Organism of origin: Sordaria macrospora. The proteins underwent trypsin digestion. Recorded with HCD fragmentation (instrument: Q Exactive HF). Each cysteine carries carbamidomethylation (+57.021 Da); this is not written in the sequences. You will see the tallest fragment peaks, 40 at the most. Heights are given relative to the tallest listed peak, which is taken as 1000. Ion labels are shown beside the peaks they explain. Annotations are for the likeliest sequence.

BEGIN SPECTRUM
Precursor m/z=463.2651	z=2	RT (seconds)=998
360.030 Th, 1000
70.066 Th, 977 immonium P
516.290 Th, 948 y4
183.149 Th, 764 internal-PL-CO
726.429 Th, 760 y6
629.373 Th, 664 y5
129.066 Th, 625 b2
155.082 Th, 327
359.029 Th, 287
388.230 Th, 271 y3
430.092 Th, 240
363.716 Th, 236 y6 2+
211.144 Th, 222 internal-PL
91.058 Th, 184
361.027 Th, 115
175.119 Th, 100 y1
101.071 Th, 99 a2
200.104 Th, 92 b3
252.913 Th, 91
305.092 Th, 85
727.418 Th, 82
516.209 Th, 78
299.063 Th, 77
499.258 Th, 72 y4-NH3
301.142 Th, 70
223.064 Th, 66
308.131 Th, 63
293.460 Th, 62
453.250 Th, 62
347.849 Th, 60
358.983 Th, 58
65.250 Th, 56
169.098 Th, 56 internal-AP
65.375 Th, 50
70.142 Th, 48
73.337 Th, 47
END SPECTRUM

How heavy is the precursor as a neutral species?
With 1.00728 as the proton mass, (m/z − 1.00728) × 2 = 924.516 Da.

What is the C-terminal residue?
That is arginine (R).

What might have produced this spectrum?
AGAPLQNVR - 0.99

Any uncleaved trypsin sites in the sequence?
No, none.

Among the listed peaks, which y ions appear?
y1, y3, y4, y5 and y6.